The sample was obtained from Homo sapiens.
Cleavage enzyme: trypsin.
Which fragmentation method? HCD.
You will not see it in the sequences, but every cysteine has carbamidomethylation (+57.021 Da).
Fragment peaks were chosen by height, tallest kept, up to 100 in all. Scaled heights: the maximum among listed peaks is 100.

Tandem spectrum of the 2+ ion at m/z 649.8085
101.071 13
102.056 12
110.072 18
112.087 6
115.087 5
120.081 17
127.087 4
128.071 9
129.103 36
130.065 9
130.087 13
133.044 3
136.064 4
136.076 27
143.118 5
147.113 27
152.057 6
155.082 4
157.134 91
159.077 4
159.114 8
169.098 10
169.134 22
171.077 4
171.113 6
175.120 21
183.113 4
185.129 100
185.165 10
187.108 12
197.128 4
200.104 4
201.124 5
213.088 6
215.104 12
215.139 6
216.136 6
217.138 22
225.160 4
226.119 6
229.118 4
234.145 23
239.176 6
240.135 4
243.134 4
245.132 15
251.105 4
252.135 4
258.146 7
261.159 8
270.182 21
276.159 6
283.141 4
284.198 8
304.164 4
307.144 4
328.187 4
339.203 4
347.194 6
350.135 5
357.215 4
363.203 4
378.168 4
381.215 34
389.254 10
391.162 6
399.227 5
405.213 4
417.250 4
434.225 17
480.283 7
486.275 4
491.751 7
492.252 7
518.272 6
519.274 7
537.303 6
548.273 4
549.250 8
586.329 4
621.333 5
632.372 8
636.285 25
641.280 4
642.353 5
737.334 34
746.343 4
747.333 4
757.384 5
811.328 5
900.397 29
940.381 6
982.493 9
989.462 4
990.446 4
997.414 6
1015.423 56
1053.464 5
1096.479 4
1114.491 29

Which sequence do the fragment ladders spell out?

The neutral mass calculated from the precursor m/z 649.8085 and charge 2+ is 1297.602 Da.

y series, read from the C-terminus, beginning at water plus a proton (19.018):
y1 147.113: +128.095 = K
y2 276.159: +129.046 = E
y3 347.194: +71.035 = A
y4 434.225: +87.031 = S
y5 549.250: +115.025 = D
y6 636.285: +87.035 = S
y7 737.334: +101.049 = T
y8 900.397: +163.063 = Y
y9 1015.423: +115.026 = D
y10 1114.491: +99.068 = V
Taking the last y ion from MH+ leaves 184.12 = possibly A + L/I

Stepping through the b ions from the N-terminus, beginning from a proton (1.007):
b2 185.129: +184.122 = possibly A + L/I
b3 284.198: +99.069 = V
b4 399.227: +115.029 = D

Sequence with mass gaps: [184.122]VDYTSDSAEK.

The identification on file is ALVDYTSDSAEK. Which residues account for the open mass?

Gap 184.122 -> AL (184.121)
The whole peptide comes to 1297.604 Da, against 1297.602 measured.

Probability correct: 99%
Assignments: 147.11 is y1+ | 276.16 is y2+ | 347.19 is y3+ | 434.23 is y4+ | 549.25 is y5+ | 636.29 is y6+ | 737.33 is y7+ | 900.40 is y8+ | 1015.42 is y9+ | 1114.49 is y10+ | 185.13 is b2+ | 284.20 is b3+ | 399.23 is b4+ | 129.10 is y1-H2O+ | 130.09 is y1-NH3+ | 258.15 is y2-H2O+ | 997.41 is y9-H2O+ | 1096.48 is y10-H2O+ | 381.22 is b4-H2O+ | 157.13 is a2+ | 159.08 is int SA | 187.11 is int VD-CO | 215.10 is int VD | 328.19 is int LVD | 378.17 is int VDY | 102.06 is imm E | 136.08 is imm Y